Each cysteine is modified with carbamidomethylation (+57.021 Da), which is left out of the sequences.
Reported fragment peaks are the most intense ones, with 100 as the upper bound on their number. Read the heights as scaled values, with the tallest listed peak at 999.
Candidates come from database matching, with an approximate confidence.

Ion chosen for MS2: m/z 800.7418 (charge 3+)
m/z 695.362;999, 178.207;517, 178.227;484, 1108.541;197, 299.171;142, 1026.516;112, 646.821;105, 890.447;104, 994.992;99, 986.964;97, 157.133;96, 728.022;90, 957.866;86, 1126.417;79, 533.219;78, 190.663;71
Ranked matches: {"AINLQMFHK(gg)AQNAESSLQQK": 0.55, "AINLQMFHKAQNAESSLQQK(gg)": 0.05}
Observed mass: 2399.204 Da
Marked peaks (best match): 890.447 (y8), 994.992 (y16^2), 1108.541 (y18^2), 299.171 (b3), 157.133 (a2)

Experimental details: The sample was sourced from Homo sapiens. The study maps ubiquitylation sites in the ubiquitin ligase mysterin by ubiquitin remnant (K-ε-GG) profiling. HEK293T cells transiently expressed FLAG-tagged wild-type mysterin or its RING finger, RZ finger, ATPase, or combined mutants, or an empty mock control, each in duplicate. The proteins underwent trypsin digestion. The spectra come from Orbitrap Fusion Lumos, and fragmentation was by HCD.